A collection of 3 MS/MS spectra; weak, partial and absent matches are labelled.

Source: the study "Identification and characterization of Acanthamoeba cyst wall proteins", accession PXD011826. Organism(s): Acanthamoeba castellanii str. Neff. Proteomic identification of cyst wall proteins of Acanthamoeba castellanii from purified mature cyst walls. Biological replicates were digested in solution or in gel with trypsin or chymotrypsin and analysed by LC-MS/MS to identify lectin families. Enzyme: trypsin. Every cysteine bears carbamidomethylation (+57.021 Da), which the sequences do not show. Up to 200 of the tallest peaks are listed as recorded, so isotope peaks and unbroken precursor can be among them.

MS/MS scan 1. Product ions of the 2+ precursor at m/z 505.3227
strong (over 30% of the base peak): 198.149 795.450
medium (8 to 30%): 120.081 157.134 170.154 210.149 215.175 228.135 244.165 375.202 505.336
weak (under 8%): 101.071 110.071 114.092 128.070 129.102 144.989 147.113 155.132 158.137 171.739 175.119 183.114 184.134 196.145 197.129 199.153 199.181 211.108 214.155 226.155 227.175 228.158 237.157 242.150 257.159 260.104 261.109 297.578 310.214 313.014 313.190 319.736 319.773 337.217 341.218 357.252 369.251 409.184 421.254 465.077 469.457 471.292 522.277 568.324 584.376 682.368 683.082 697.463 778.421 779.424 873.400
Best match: AIQIINLPK, 90%
Labelled peaks: 101.071 imm(Q), 129.102 y1-H2O+, 147.113 y1+, 157.134 a2+, 158.137 a2+ M+1, 226.155 y2-H2O+, 244.165 y2+, 313.190 b3+, 357.252 y3+, 471.292 y4+, 584.376 y5+, 697.463 y6+

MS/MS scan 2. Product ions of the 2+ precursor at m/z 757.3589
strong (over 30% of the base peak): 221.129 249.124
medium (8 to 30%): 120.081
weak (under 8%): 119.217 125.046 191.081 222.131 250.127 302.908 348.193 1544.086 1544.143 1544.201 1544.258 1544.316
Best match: TFVLDEADEM[+15.9949]LSK, 60%
Labelled peaks: 120.081 imm(F), 221.129 a2+, 222.131 a2+ M+1, 249.124 b2+, 250.127 b2+ M+1, 348.193 b3+

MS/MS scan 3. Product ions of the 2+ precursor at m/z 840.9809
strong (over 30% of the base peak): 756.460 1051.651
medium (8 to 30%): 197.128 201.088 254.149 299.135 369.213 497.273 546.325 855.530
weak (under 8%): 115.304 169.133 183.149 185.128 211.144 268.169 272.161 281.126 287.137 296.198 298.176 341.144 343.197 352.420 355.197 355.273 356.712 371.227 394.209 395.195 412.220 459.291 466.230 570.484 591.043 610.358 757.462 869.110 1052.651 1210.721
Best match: GTIAESAPVVPISAQLK, 90%
Labelled peaks: 169.133 internal-PV-CO, 183.149 internal-PI-CO, 185.128 internal-IA, 197.128 internal-PV, 201.088 internal-AE, 211.144 internal-PI, 254.149 b3-H2O+, 272.161 b3+, 287.137 internal-SAQ, 296.198 internal-PVV, 298.176 internal-PIS, 343.197 b4+, 355.197 internal-SAPV, 369.213 internal-PISA, 371.227 y3-NH3+, 459.291 y4+, 497.273 internal-PISAQ, 546.325 y5+, 610.358 internal-PISAQL, 756.460 y7+, 757.462 y7+ M+1, 855.530 y8+, 1051.651 y10+, 1052.651 y10+ M+1